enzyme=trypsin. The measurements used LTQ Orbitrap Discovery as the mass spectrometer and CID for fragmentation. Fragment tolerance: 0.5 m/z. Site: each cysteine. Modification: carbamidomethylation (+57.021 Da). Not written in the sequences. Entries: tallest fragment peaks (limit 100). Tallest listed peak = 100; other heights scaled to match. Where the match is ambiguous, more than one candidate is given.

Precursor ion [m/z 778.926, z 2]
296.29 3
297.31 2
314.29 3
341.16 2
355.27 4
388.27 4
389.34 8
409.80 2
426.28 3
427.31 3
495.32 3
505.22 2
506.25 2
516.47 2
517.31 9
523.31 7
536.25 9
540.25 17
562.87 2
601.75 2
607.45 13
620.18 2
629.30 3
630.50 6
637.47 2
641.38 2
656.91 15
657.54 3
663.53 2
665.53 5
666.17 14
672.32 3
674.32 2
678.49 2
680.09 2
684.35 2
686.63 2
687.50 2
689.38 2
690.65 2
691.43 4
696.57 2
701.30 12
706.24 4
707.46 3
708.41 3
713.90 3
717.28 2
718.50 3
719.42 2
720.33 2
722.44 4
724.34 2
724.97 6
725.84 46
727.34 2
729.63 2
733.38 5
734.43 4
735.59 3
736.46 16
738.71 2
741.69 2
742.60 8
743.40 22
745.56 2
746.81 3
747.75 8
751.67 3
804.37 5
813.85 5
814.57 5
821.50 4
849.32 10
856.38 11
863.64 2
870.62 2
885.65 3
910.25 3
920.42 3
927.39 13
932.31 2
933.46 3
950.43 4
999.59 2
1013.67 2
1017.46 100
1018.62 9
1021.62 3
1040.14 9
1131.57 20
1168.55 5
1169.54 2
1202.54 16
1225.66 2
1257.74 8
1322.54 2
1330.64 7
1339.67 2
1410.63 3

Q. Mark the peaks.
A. 536.25 -> y5, 607.45 -> y6 +A, 736.46 -> y7 +E, 849.32 -> y8 +L, 920.42 -> y9 +A, 1017.46 -> y10 +P, 1131.57 -> y11 +N, 1202.54 -> y12 +A, 601.75 -> y12^2, 1330.64 -> y13 +Q, 666.17 -> y13^2, 355.27 -> b3 +IIQ, 426.28 -> b4 +A, 540.25 -> b5 +N, 708.41 -> b7 +PA, 821.50 -> b8 +L, 950.43 -> b9 +E, 1021.62 -> b10 +A, 1168.55 -> b11 +F, 1225.66 -> b12 +G, 1339.67 -> b13 +N, 1410.63 -> b14 +A, 999.59 -> y10-H2O, 656.91 -> y13-H2O^2, 523.31 -> b5-NH3, 691.43 -> b7-NH3, 804.37 -> b8-NH3, 933.46 -> b9-NH3, 1018.62 -> y10 13C, 1169.54 -> b11 13C

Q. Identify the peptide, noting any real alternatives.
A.
  IIQANPALEAFGNAK, firm, 99%

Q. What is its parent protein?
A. Myosin-6 (Myh6, Q02566), residues 221 to 235; number of other genes with the same peptide: 1.